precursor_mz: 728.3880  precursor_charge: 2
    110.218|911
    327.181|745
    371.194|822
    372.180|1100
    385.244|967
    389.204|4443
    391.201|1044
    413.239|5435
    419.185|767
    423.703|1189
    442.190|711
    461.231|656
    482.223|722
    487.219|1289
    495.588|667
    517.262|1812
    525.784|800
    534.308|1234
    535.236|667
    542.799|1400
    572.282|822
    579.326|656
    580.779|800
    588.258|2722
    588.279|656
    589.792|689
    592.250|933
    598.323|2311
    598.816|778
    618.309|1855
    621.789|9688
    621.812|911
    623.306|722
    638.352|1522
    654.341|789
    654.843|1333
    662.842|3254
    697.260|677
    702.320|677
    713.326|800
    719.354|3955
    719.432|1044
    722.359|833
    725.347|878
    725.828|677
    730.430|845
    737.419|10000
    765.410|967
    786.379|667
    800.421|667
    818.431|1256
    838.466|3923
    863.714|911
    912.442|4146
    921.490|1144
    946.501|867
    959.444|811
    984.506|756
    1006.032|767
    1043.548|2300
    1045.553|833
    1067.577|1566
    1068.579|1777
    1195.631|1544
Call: LIGEPQVTTQQEI 0.99
Mods: none; Chemical formula: C63H106N16O23; Mass error: -0.2 ppm; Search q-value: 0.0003; Observed mass: 1454.761 Da
Assigned peaks: y3 = 389.204, y4 = 517.262, y5 = 618.309, y6 = 719.354, y7 = 818.431, y9 = 1043.548, b4 = 413.239, b6 = 638.352, b7 = 737.419, b8 = 838.466, b10 = 1067.577, b11 = 1195.631, y3-H2O = 371.194, y3-NH3 = 372.180, y7-H2O = 800.421, a4 = 385.244, int(TQQE) = 487.219, b10 13C = 1068.579

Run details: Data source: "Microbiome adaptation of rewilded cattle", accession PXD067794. Material from Bos taurus was analysed. The study examines the gut microbiome of a herd of rewilded cattle foraging on forest plants, grasses and seaweeds, using metagenomics, metaproteomics and plant DNA sequencing. Faecal samples from one collection period were analysed by metaproteomics to see which forages are digested and how microbial functions look. Sample conditions: material: feces; setting: rewilded free-ranging herd, forest and coastal foraging; extract: microbial cell protein, in-gel tryptic digest. Proteins were cut into peptides with trypsin. Tandem mass spectra were obtained on timsTOF Pro.